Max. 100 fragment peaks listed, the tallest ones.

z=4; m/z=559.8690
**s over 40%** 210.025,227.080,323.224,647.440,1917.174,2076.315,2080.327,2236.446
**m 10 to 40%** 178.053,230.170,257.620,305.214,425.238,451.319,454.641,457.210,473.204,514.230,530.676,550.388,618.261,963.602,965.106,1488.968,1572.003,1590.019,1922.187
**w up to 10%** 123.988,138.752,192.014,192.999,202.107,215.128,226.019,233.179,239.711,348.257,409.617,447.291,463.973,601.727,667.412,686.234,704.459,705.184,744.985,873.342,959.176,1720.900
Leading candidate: [+304.2071]-K[+304.2071]K[+304.2071]GYVTPVK[+304.2071]
Confidence: confident
PTMs: a TMTpro tag on the N-terminus, a TMTpro tag on K1, a TMTpro tag on K2 and a TMTpro tag on K9; Formula: C80[13C]28H182N16[15N]8O24; Calculated mass: 2235.4461 Da; Error: +0.4 ppm; Matched intensity: 29%; Bonds covered: 6 of 8; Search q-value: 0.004; From protein: Cathepsin K (Ctsk, O35186); Residues: 123-131; Neutral mass: 2235.447 Da; Order not fixed by the main ion series: K1-G3
Marked peaks:
- y1, 451.319
- y2, 550.388
- y3, 647.440
- b3^3, 409.617
- b4^3, 463.973
- b5, 1488.968
- b5^2, 744.985
- b6, 1590.019
- b6^3, 530.676
- b6-H2O, 1572.003
- p, 2236.446
- cleaved tag, 305.214

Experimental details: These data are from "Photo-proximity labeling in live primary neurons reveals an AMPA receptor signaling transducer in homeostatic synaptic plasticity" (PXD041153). The origin of the sample is Rattus norvegicus. Sample details: material: primary neurons. The protease used was trypsin. Which instrument? Orbitrap Exploris 480. Peaks come from MaxQuant's processed lists, in which most multiply charged fragments are given as 1+.